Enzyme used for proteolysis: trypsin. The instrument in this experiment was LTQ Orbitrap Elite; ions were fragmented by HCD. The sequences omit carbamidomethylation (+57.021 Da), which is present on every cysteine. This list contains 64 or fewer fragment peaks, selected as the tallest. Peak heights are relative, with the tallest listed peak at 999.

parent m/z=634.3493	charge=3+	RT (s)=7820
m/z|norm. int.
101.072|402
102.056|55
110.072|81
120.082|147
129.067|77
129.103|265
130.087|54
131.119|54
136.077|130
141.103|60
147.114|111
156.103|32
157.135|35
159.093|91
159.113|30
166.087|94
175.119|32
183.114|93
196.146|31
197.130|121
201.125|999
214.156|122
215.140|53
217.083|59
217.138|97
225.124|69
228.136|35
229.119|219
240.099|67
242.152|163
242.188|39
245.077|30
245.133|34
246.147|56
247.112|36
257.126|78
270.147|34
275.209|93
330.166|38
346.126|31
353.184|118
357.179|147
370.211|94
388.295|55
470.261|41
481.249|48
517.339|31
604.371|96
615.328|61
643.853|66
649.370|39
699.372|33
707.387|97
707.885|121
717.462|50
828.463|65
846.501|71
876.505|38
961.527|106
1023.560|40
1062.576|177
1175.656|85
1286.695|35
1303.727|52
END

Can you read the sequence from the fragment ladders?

The precursor ion (m/z 634.3493, charge 3+) has a neutral mass of 1900.026 Da.

Beginning at water plus a proton (19.018), read the y ions from the C-terminus:
y1 147.114: +128.096 = K
y2 275.209: +128.095 = K
y3 388.295: +113.086 = L/I
y4 517.339: +129.044 = E
y5 604.371: +87.032 = S
y6 717.462: +113.091 = L/I
y7 846.501: +129.039 = E
y8 961.527: +115.026 = D
y9 1062.576: +101.049 = T
y10 1175.656: +113.080 = L/I
y11 1303.727: +128.071 = Q
MH+ exceeds the last y ion by 597.31, corresponding to residues left unassigned

In the b series, reading runs from the N-terminus and begins at a proton (1.007):
b2 229.119: +228.112 = a gap (could be D + L/I, or E + V, or M + P, in either order)
b3 357.179: +128.060 = Q
b4 470.261: +113.082 = L/I

Given the precursor mass, the b ion at 470.261 and the y ion at 1303.727 break bonds that are 128.05 apart: Q

Sequence with mass gaps: [228.112 Da]QLQQLTDELSELKK. Read L as L or I.

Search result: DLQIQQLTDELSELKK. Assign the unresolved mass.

228.112 = DL (calculated 228.111)
Calculated mass 1900.015 Da; observed 1900.026 Da.

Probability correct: 0.99
Annotation: Imm-Q = 101.072 | Imm-E = 102.056 | y(1)-H2O = 129.103 | y(1)-NH3 = 130.087 | y(1) = 147.114 | int LT-H2O = 197.130 | a(2) = 201.125 | int LQ-CO = 214.156 | int LT = 215.140 | int TD = 217.083 | b(2) = 229.119 | int LQ = 242.152 | int LK = 242.188 | int DE = 245.077 | int QQ = 257.126 | y(2) = 275.209 | int LTD = 330.166 | int TDE = 346.126 | b(3) = 357.179 | int QIQ = 370.211 | y(3) = 388.295 | b(4) = 470.261 | y(4) = 517.339 | y(5) = 604.371 | y(11)-NH3 2+ = 643.853 | y(12)-H2O 2+ = 707.387 | y(12)-NH3 2+ = 707.885 | y(6) = 717.462 | y(7) = 846.501 | y(8) = 961.527 | y(9) = 1062.576 | y(10) = 1175.656 | y(11)-NH3 = 1286.695 | y(11) = 1303.727